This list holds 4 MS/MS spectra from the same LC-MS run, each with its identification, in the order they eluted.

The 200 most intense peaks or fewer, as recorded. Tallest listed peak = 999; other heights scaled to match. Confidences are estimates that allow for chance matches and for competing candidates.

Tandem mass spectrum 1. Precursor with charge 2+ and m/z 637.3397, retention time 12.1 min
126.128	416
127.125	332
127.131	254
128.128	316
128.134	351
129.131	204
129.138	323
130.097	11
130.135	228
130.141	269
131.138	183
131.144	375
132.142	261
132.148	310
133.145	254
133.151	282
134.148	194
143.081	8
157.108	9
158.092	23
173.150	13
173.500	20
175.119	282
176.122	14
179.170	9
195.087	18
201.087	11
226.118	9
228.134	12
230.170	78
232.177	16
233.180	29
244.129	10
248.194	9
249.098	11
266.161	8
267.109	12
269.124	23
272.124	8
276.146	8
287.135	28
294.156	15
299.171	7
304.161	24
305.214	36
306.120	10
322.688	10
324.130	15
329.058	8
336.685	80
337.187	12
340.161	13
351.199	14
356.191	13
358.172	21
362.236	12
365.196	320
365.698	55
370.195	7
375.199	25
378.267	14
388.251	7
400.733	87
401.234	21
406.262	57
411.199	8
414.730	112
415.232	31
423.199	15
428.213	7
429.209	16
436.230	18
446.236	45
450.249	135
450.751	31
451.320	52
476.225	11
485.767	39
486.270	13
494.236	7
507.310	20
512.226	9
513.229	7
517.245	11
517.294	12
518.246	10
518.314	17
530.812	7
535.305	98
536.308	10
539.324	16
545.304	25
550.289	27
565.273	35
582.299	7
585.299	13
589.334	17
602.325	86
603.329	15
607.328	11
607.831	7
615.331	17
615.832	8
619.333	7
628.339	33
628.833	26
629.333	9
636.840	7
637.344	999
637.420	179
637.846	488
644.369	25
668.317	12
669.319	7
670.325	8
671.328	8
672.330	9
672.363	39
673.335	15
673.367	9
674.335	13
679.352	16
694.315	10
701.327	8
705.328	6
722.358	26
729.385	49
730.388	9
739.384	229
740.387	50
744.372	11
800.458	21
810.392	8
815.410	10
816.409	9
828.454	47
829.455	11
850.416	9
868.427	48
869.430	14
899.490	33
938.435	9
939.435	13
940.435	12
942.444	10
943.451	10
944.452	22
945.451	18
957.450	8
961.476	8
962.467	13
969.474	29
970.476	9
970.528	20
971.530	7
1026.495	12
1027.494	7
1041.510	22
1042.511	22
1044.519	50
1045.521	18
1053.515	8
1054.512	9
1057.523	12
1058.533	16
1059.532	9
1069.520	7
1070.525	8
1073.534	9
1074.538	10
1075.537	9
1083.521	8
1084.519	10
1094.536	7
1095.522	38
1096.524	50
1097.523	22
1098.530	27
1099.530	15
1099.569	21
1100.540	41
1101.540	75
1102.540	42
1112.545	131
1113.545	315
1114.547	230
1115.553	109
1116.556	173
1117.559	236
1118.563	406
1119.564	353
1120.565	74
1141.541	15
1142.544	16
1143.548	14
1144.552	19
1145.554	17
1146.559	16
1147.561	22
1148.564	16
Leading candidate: (tmtpro)-TEHGVAAER
P(correct): 0.90
Runners-up: nothing close
Formula: C47[13C]7H89N15[15N]2O18 | Monoisotopic mass: 1272.6747 Da | Error: -7.7 ppm | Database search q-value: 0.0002 | Order not fixed by the main ion series: none
Fragment assignments: {"175.12": "y1", "304.16": "y2", "375.20": "y3", "446.24": "y4", "545.30": "y5", "602.33": "y6", "739.38": "y7", "370.20": "y7^2", "868.43": "y8", "406.26": "b1", "535.31": "b2", "672.36": "b3", "729.39": "b4", "365.20": "b4^2", "828.45": "b5", "414.73": "b5^2", "899.49": "b6", "450.25": "b6^2", "970.53": "b7", "485.77": "b7^2", "1099.57": "b8", "550.29": "b8^2", "157.11": "y1-H2O", "158.09": "y1-NH3", "287.14": "y2-NH3", "358.17": "y3-NH3", "429.21": "y4-NH3", "585.30": "y6-NH3", "722.36": "y7-NH3", "850.42": "y8-H2O", "517.29": "b2-H2O", "356.19": "b4-H2O^2", "378.27": "a1", "507.31": "a2", "644.37": "a3", "800.46": "a5", "628.34": "precursor-H2O^2", "637.34": "precursor^2", "143.08": "int AA", "195.09": "int HG", "201.09": "int AE", "228.13": "int GVA", "249.10": "int EH-H2O", "267.11": "int EH", "272.12": "int AAE", "294.16": "int HGV", "299.17": "int GVAA", "306.12": "int EHG-H2O", "324.13": "int EHG", "423.20": "int EHGV", "305.21": "whole tag", "126.13": "reporter", "127.13": "reporter", "127.13": "reporter", "128.13": "reporter", "128.13": "reporter", "129.13": "reporter", "129.14": "reporter", "130.14": "reporter", "130.14": "reporter", "131.14": "reporter", "131.14": "reporter", "132.14": "reporter", "132.15": "reporter", "133.15": "reporter", "133.15": "reporter", "134.15": "reporter", "176.12": "y1 isotope", "365.70": "b4^2 isotope", "415.23": "b5^2 isotope", "450.75": "b6^2 isotope", "486.27": "b7^2 isotope", "536.31": "b2 isotope", "603.33": "y6 isotope", "637.85": "precursor^2 isotope", "673.37": "b3 isotope", "730.39": "b4 isotope", "740.39": "y7 isotope", "829.46": "b5 isotope", "869.43": "y8 isotope", "971.53": "b7 isotope"}

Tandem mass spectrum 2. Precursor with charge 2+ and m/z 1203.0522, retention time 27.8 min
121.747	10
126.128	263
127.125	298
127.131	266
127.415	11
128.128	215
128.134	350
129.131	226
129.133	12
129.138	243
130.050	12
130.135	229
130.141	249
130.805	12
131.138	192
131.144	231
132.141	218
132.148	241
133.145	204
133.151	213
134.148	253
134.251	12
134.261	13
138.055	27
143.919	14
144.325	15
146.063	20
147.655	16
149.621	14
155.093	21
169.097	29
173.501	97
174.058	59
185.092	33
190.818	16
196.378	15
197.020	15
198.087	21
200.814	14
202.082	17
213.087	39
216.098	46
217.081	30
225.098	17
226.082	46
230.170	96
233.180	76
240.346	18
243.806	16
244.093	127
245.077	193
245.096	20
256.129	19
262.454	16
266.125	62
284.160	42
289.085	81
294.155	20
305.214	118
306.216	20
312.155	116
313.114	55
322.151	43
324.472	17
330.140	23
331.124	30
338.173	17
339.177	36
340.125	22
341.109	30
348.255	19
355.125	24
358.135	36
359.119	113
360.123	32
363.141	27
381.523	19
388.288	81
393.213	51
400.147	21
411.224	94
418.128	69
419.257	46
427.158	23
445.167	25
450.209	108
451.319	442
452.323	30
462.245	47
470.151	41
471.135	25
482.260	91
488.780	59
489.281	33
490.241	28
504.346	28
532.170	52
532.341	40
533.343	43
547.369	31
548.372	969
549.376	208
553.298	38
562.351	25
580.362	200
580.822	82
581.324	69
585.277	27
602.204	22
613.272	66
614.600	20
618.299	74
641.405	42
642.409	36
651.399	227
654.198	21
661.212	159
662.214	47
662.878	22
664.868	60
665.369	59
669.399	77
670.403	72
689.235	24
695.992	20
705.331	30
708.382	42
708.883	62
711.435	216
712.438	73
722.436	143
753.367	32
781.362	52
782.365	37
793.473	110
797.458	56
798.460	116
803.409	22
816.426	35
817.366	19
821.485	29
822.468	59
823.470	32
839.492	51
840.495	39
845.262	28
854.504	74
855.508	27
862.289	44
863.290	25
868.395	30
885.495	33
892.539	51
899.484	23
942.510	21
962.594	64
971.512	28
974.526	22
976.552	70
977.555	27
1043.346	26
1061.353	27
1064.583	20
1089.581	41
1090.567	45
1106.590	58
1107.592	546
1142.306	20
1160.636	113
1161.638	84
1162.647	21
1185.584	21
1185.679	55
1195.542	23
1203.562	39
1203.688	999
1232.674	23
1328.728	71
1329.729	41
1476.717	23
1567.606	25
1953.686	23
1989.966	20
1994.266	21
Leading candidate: (ac)-MDENENSQSPAPSHQYPK(tmtpro)
P(correct): 0.99
Runners-up: nothing close
Formula: C95[13C]7H154N26[15N]2O37S | Monoisotopic mass: 2404.0926 Da | Error: -1.1 ppm | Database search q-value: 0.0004 | Protein's organism: Rattus norvegicus | Order not fixed by the main ion series: N6-S7, P10-A11, P12-S13
Fragment assignments: {"451.32": "y1", "548.37": "y2", "711.44": "y3", "839.49": "y4", "976.55": "y5", "1160.64": "y7", "1328.73": "y9", "664.87": "y9^2", "708.38": "y10^2", "174.06": "b1", "289.09": "b2", "418.13": "b3", "532.17": "b4", "661.21": "b5", "862.29": "b7", "821.49": "y4-H2O", "822.47": "y4-NH3", "845.26": "b7-NH3", "146.06": "a1", "256.13": "int SPA", "313.11": "int ENS-H2O", "322.15": "int PSH", "330.14": "int NSQ", "331.12": "int ENS", "340.13": "int NEN-H2O", "341.11": "int DEN-H2O", "358.14": "int NEN", "359.12": "int DEN", "445.17": "int NENS", "450.21": "int PSHQ", "490.24": "int PAPSH", "613.27": "int PSHQY", "618.30": "int PAPSHQ", "305.21": "whole tag", "126.13": "reporter", "127.13": "reporter", "127.13": "reporter", "128.13": "reporter", "128.13": "reporter", "129.13": "reporter", "129.13": "reporter", "129.14": "reporter", "130.14": "reporter", "130.14": "reporter", "131.14": "reporter", "131.14": "reporter", "132.14": "reporter", "132.15": "reporter", "133.15": "reporter", "133.15": "reporter", "134.15": "reporter", "306.22": "whole tag isotope", "360.12": "int DEN isotope", "452.32": "y1 isotope", "549.38": "y2 isotope", "662.21": "b5 isotope", "665.37": "y9^2 isotope", "708.88": "y10^2 isotope", "712.44": "y3 isotope", "823.47": "y4-NH3 isotope", "840.50": "y4 isotope", "863.29": "b7 isotope", "977.56": "y5 isotope", "1161.64": "y7 isotope", "1162.65": "y7 2nd isotope", "1329.73": "y9 isotope"}

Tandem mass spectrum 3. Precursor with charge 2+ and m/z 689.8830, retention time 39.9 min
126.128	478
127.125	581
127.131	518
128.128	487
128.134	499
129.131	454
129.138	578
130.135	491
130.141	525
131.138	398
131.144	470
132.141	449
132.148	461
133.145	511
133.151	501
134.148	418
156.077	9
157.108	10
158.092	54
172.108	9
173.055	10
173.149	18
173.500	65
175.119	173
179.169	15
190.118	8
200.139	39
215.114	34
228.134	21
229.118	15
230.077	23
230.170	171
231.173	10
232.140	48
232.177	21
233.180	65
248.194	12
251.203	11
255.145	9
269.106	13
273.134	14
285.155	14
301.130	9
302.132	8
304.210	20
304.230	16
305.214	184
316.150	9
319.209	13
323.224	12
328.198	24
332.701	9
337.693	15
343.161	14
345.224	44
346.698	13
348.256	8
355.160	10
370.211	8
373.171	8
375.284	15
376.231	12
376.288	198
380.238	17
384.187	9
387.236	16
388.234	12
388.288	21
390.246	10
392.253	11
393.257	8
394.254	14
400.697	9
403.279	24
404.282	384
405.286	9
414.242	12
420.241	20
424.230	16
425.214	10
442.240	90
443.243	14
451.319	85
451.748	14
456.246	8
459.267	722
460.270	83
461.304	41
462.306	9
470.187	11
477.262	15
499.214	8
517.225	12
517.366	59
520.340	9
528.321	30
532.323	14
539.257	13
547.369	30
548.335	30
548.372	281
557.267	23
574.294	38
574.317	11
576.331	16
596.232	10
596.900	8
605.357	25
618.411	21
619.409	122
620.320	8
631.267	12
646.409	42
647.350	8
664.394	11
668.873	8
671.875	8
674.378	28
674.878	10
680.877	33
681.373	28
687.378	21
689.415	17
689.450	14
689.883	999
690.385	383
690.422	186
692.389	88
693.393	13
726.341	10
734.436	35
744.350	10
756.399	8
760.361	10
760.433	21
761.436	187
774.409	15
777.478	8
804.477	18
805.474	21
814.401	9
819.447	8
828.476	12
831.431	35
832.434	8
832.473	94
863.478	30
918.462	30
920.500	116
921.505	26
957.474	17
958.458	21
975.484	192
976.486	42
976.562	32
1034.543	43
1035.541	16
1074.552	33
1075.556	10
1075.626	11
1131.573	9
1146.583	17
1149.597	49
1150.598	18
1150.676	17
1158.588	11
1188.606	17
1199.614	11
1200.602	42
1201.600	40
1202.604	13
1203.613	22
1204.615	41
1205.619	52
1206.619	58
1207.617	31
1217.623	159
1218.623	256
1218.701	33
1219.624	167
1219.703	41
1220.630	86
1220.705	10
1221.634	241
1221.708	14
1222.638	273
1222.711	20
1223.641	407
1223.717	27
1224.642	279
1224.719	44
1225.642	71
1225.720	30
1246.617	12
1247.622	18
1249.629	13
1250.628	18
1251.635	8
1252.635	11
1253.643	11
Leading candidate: (tmtpro)-VGSGSLDNLGR
P(correct): 0.99
Runners-up: nothing close
Formula: C51[13C]7H100N16[15N]2O20 | Monoisotopic mass: 1377.7537 Da | Error: -1.6 ppm | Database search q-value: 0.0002 | Order not fixed by the main ion series: none
Fragment assignments: {"175.12": "y1", "232.14": "y2", "345.22": "y3", "459.27": "y4", "574.29": "y5", "687.38": "y6", "774.41": "y7", "831.43": "y8", "918.46": "y9", "975.48": "y10", "404.28": "b1", "461.30": "b2", "548.34": "b3", "605.36": "b4", "692.39": "b5", "805.47": "b6", "920.50": "b7", "1034.54": "b8", "157.11": "y1-H2O", "158.09": "y1-NH3", "215.11": "y2-NH3", "328.20": "y3-NH3", "442.24": "y4-NH3", "557.27": "y5-NH3", "756.40": "y7-H2O", "814.40": "y8-NH3", "957.47": "y10-H2O", "958.46": "y10-NH3", "674.38": "b5-H2O", "376.29": "a1", "520.34": "a3", "664.39": "a5", "777.48": "a6", "680.88": "precursor-H2O^2", "689.88": "precursor^2", "285.16": "int NLG", "316.15": "int SLD", "343.16": "int LDN", "373.17": "int GSLD", "456.25": "int LDNL", "305.21": "whole tag", "126.13": "reporter", "127.13": "reporter", "127.13": "reporter", "128.13": "reporter", "128.13": "reporter", "129.13": "reporter", "129.14": "reporter", "130.14": "reporter", "130.14": "reporter", "131.14": "reporter", "131.14": "reporter", "132.14": "reporter", "132.15": "reporter", "133.15": "reporter", "133.15": "reporter", "134.15": "reporter", "405.29": "b1 isotope", "443.24": "y4-NH3 isotope", "460.27": "y4 isotope", "462.31": "b2 isotope", "681.37": "precursor-H2O^2 isotope", "690.39": "precursor^2 isotope", "693.39": "b5 isotope", "832.43": "y8 isotope", "921.51": "b7 isotope", "976.49": "y10 isotope", "1035.54": "b8 isotope"}

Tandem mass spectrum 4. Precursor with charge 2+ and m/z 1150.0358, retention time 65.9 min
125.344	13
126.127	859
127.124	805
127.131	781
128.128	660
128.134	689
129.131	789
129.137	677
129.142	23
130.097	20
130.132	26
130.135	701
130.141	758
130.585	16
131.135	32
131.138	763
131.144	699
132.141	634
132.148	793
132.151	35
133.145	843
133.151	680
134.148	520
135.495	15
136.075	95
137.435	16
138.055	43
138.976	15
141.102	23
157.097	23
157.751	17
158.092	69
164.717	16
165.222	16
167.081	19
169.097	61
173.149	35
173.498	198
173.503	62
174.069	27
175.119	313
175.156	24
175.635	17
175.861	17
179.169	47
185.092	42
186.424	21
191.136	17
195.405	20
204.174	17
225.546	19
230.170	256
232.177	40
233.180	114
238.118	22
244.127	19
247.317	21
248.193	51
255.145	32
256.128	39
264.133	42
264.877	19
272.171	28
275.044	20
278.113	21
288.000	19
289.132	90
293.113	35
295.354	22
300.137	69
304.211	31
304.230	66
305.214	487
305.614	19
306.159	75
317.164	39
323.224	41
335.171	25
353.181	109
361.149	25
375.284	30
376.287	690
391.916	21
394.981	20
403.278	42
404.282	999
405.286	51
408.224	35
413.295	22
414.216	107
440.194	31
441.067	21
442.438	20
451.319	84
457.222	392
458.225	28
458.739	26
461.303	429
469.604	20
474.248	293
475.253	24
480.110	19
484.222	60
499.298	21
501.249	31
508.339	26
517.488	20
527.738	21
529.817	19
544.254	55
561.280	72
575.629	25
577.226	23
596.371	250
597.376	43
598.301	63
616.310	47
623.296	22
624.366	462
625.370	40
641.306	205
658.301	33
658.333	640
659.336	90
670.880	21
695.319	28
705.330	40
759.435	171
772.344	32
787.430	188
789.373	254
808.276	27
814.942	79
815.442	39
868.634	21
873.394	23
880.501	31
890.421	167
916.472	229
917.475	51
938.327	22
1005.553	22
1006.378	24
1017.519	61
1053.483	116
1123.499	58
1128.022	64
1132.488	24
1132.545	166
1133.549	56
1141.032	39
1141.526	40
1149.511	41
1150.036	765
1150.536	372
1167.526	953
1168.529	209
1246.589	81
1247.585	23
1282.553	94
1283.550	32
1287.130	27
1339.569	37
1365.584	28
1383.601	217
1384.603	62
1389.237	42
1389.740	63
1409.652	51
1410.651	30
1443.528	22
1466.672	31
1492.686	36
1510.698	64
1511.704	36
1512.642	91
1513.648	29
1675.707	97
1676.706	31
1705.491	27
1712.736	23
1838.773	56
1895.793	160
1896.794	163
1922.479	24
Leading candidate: (tmtpro)-VGYYETDNYTMPSPAMR
P(correct): 0.99
Runners-up: nothing close
Formula: C95[13C]7H152N22[15N]2O32S2 | Monoisotopic mass: 2298.0621 Da | Error: -2.2 ppm | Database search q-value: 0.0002 | Protein's organism: Rattus norvegicus | Order not fixed by the main ion series: P14-A15
Fragment assignments: {"175.12": "y1", "306.16": "y2", "474.25": "y4", "561.28": "y5", "658.33": "y6", "789.37": "y7", "890.42": "y8", "1053.48": "y9", "1167.53": "y10", "1282.55": "y11", "1383.60": "y12", "1512.64": "y13", "1675.71": "y14", "1838.77": "y15", "1895.79": "y16", "404.28": "b1", "461.30": "b2", "624.37": "b3", "787.43": "b4", "916.47": "b5", "1017.52": "b6", "1132.55": "b7", "1246.59": "b8", "1409.65": "b9", "1510.70": "b10", "158.09": "y1-NH3", "289.13": "y2-NH3", "457.22": "y4-NH3", "544.25": "y5-NH3", "641.31": "y6-NH3", "772.34": "y7-NH3", "873.39": "y8-NH3", "1365.58": "y12-H2O", "1492.69": "b10-H2O", "376.29": "a1", "596.37": "a3", "759.44": "a4", "1141.03": "precursor-H2O^2", "1150.04": "precursor^2", "141.10": "int PA-CO", "157.10": "int PS-CO", "167.08": "int PS-H2O", "169.10": "int PA", "185.09": "int PS", "238.12": "int SPA-H2O", "256.13": "int SPA", "278.11": "int NY", "293.11": "int YE", "300.14": "int PAM", "353.18": "int PSPA", "484.22": "int PSPAM", "136.08": "Y immonium", "305.21": "whole tag", "126.13": "reporter", "127.12": "reporter", "127.13": "reporter", "128.13": "reporter", "128.13": "reporter", "129.13": "reporter", "129.14": "reporter", "129.14": "reporter", "130.13": "reporter", "130.14": "reporter", "130.14": "reporter", "131.14": "reporter", "131.14": "reporter", "131.14": "reporter", "132.14": "reporter", "132.15": "reporter", "132.15": "reporter", "133.15": "reporter", "133.15": "reporter", "134.15": "reporter", "405.29": "b1 isotope", "458.23": "y4-NH3 isotope", "475.25": "y4 isotope", "597.38": "a3 isotope", "625.37": "b3 isotope", "659.34": "y6 isotope", "917.48": "b5 isotope", "1133.55": "b7 isotope", "1141.53": "precursor-H2O^2 isotope", "1150.54": "precursor^2 isotope", "1168.53": "y10 isotope", "1247.59": "b8 isotope", "1283.55": "y11 isotope", "1384.60": "y12 isotope", "1410.65": "b9 isotope", "1511.70": "b10 isotope", "1513.65": "y13 isotope", "1676.71": "y14 isotope", "1896.79": "y16 isotope"}

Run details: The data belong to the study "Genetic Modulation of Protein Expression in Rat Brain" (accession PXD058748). Organism of origin: Rattus norvegicus. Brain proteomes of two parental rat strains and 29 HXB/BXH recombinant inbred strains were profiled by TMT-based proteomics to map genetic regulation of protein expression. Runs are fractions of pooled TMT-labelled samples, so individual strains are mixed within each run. The sample: material: whole brain. Digestion of the proteins employed trypsin. Spectra from Orbitrap Fusion, fragmentation method HCD.